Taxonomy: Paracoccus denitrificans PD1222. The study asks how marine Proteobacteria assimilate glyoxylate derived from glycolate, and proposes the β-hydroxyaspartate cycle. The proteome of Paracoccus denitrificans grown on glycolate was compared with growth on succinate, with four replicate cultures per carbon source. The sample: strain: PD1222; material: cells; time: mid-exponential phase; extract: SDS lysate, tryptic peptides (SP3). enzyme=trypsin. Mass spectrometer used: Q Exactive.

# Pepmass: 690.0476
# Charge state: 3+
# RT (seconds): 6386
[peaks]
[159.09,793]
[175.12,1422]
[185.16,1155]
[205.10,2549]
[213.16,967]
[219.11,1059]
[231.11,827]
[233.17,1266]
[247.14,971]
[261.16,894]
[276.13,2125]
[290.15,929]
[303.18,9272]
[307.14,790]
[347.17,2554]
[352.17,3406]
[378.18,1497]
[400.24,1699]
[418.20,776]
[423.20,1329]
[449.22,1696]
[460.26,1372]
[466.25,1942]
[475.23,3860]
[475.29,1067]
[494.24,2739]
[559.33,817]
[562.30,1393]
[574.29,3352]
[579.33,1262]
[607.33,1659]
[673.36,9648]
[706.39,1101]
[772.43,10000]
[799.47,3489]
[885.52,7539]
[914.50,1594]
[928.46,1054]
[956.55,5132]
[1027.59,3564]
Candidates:
* VLAGLSEEELLDPNLGSALK | 90%
Modified residues: none
Molecular formula: C91H154N22O32
Monoisotopic mass: 2067.1100 Da
Precursor mass error: +5.3 ppm
Matched intensity: 15%
Protein match: Polyribonucleotide nucleotidyltransferase (pnp, A1B5P9)
Taxon: Paracoccus denitrificans
Order taken from the database: V1-L2, A3-E9, P13-L15, G16-K20
Fragment annotation: 1027.59: y10, 799.47: y8, 400.24: y8²⁺, 914.50: y9, 185.16: a2, 475.29: y5, 928.46: b9, 213.16: b2
Apparently also in the isolation window: FGFAALVVVGDQR, 2+, precursor 689.88. Ions: 175.12: y1, 205.10: b2, 303.18: y2, 352.17: b3, 418.20: y3, 423.20: b4, 475.23: y4, 494.24: b5, 574.29: y5, 607.33: b6, 673.36: y6, 706.39: b7, 772.43: y7, 885.52: y8, 956.55: y9